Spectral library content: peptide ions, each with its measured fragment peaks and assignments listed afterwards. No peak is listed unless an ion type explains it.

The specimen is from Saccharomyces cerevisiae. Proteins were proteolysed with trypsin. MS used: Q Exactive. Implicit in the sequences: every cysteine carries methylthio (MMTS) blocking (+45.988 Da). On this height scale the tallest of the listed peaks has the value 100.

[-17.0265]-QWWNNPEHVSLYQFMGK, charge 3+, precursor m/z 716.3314
159.091[100] imm W,
173.129[6] internal SL-CO,
186.123[4] y2-H2O,
201.123[6] internal SL,
204.134[28] y2,
209.139[5] internal HV-CO,
227.102[3] internal PE,
229.095[8] internal NN,
237.133[5] internal HV,
267.106[4] internal EH,
270.124[21] a2,
292.129[11] internal YQ,
298.116[4] b2,
301.129[11] internal WN,
335.174[14] y3,
364.161[14] internal PEH,
366.175[4] internal EHV,
415.173[3] internal WNN,
439.198[4] internal YQF,
456.202[4] a3,
463.231[4] internal PEHV,
482.243[18] y4,
484.198[5] b3,
593.280[6] y5-NH3,
605.301[12] y10(2+),
610.298[13] y5,
695.260[4] b5-NH3,
718.356[4] y12(2+),
773.364[27] y6,
832.401[10] y14(2+),
886.452[6] y7,
925.439[4] y15(2+),
973.478[49] y8,
1072.552[19] y9,
1209.602[15] y10,
1435.701[4] y12
Certainty: 99%

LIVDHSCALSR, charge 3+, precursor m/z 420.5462
110.071[100] imm H,
112.087[2] imm R-NH3,
173.128[3] internal LS-CO,
175.119[12] y1,
185.165[7] internal IV-CO,
199.180[27] a2,
201.123[2] internal LS,
213.159[2] internal IV,
225.098[6] internal HS,
227.175[5] b2,
245.125[1] y2-NH3,
253.093[9] internal DH,
352.159[5] internal VDH,
401.176[2] y7-H2O(2+),
401.678[2] y7-NH3(2+),
410.184[12] y7(2+),
446.268[3] y4,
458.690[5] y8-H2O(2+),
467.696[4] y8(2+),
508.223[4] y9-H2O(2+),
517.232[5] y9(2+),
595.269[10] y5,
682.297[27] y6,
819.353[4] y7,
934.379[6] y8
Certainty: 99%

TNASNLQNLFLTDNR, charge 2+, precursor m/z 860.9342
216.097[75] b2,
287.135[24] b3,
289.160[100] y2,
505.234[69] y4,
601.300[19] b6,
618.318[54] y5,
765.386[29] y6,
992.515[85] y8,
1103.544[23] b10,
1120.575[65] y9,
1233.648[65] y10,
1347.702[21] y11,
1434.724[30] y12
Certainty: 99%

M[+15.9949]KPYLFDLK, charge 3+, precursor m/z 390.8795
84.081[36] imm K-NH3,
86.097[100] imm L/I,
88.039[3] imm D,
120.081[46] imm F,
129.102[41] y1-H2O,
130.086[24] y1-NH3,
136.075[14] imm Y,
147.112[43] y1,
212.138[2] b2-CH4SO,
242.185[3] y2-H2O,
260.196[35] y2,
276.138[2] b2,
375.223[16] y3,
376.185[3] internal LFD,
505.260[3] y4-NH3,
519.224[3] b4-NH3,
522.290[31] y4,
536.251[11] b4,
617.360[4] y5-H2O,
635.376[2] y5,
649.342[2] b5
Certainty: 99%

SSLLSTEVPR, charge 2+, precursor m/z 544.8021
86.097[100] imm L/I,
102.055[5] imm E,
175.119[25] y1,
201.124[8] internal SL,
227.174[11] internal LL,
270.144[18] b3-H2O,
272.170[3] y2,
371.240[5] y3,
688.359[32] y6,
801.437[15] y7
Certainty: 99%